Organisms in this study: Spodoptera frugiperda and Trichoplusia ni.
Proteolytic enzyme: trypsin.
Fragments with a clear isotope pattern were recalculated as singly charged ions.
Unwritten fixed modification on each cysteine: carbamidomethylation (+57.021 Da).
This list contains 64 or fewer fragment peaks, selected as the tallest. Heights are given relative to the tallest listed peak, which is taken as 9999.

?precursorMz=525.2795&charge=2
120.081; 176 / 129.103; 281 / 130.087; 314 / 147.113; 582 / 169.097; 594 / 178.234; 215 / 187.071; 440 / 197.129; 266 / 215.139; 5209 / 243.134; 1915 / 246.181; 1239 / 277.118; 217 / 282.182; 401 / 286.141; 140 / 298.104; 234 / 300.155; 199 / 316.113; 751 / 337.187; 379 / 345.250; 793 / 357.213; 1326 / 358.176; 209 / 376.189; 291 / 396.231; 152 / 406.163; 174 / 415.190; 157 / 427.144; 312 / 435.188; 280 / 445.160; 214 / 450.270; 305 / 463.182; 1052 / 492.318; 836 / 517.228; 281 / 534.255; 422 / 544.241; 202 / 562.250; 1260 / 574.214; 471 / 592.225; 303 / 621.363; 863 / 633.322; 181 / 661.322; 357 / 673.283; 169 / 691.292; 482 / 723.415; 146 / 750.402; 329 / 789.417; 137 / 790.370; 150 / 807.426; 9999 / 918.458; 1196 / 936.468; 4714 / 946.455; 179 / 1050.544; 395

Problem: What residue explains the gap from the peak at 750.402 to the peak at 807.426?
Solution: Delta = 57.024; match: glycine (G) (residue mass 57.021).

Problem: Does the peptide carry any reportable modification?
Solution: No, there is none to report.

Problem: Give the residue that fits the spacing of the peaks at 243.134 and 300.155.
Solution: The match is glycine (G): gap 57.021, residue mass 57.021.

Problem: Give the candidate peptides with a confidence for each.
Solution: LEGEEFVVK 0.99

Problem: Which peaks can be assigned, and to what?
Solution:
| m/z | ion |
|---|---|
| 147.113 | y1 |
| 246.181 | y2 |
| 345.250 | y3 |
| 492.318 | y4 |
| 621.363 | y5 |
| 750.402 | y6 |
| 807.426 | y7 |
| 936.468 | y8 |
| 243.134 | b2 |
| 300.155 | b3 |
| 129.103 | y1-H2O |
| 130.087 | y1-NH3 |
| 789.417 | y7-H2O |
| 918.458 | y8-H2O |
| 215.139 | a2 |
| 187.071 | internal EG |
| 277.118 | internal EF |
| 298.104 | internal EGE-H2O |
| 316.113 | internal EGE |
| 358.176 | internal EFV-H2O |
| 376.189 | internal EFV |
| 406.163 | internal EEF |
| 445.160 | internal EGEE |
| 463.182 | internal GEEF |
| 120.081 | imm. F |

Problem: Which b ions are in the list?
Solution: b2 and b3.